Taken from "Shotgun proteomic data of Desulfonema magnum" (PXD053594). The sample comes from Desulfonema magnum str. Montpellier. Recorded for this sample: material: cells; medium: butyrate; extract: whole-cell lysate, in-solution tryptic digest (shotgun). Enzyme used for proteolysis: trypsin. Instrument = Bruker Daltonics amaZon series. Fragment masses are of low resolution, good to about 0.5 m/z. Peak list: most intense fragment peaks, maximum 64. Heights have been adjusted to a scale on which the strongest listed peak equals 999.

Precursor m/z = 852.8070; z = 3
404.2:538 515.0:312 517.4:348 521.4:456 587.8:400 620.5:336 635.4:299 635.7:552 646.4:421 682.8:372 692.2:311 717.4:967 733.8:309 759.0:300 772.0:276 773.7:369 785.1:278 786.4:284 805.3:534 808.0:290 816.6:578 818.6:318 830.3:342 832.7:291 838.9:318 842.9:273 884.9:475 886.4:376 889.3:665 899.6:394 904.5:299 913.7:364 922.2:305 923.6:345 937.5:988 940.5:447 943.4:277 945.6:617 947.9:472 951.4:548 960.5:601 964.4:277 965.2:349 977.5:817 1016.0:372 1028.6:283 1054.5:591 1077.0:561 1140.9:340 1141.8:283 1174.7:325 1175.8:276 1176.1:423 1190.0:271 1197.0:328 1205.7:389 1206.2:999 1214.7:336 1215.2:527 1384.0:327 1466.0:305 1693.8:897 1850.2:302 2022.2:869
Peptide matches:
1. GTVIREEILEEITQEVAEIKEK, probability 99%
Precursor mass error: +11.6 ppm
Cleavages seen: 13 of 21
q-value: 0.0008
Organism: Desulfonema magnum
Order taken from the database: G1-R5, E10-I12, T13-Q14, K20-E21
Assigned peaks: 717.4 = y(6)+, 945.6 = y(8)+, 816.6 = y(7)+, 1077.0 = b(19)++, 951.4 = y(16)++, 404.2 = y(3)+, 646.4 = y(5)+, 587.8 = y(10)++, 1205.7 = b(21)++, 886.4 = y(15)++, 1016.0 = y(17)++, 773.7 = y(13)++, 517.4 = y(4)+, 830.3 = y(14)++, 1174.7 = y(10)+, 692.2 = b(12)++, 635.4 = b(11)++ or y(11)-H2O++, 1175.8 = y(10)+ isotope